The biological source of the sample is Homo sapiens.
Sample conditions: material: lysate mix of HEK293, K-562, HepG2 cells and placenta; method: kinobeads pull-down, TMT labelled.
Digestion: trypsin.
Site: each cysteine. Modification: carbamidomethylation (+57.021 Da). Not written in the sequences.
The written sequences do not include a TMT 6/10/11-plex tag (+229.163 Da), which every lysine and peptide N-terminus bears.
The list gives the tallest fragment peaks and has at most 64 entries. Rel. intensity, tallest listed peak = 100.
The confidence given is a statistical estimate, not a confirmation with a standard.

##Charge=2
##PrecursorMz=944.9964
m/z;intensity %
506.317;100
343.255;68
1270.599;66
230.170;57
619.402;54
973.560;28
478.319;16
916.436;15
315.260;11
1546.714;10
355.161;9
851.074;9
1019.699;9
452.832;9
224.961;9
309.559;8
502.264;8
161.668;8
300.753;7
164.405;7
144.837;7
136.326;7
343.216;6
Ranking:
1. LYLPQEPTSEETPR, high
Monoisotopic mass: 1887.9781 Da | Matched intensity: 83% | Backbone bonds with an ion: 5 of 13 | Protein: Serine/threonine-protein kinase N3 (PKN3, Q6P5Z2) | Taxon: Homo sapiens | Precursor neutral mass: 1887.978 Da | Residues whose order the peaks leave open: P4-E6, P7-E10, E11-R14
Annotated peaks: 502.26: y4, 916.44: y8, 1270.60: y11 +PQE, 1546.71: y13 +YL, 343.26: b1 +L, 506.32: b2 +Y, 619.40: b3 +L, 973.56: b6 +PQE, 315.26: a1, 478.32: a2, 355.16: int. PQE, 230.17: tag ion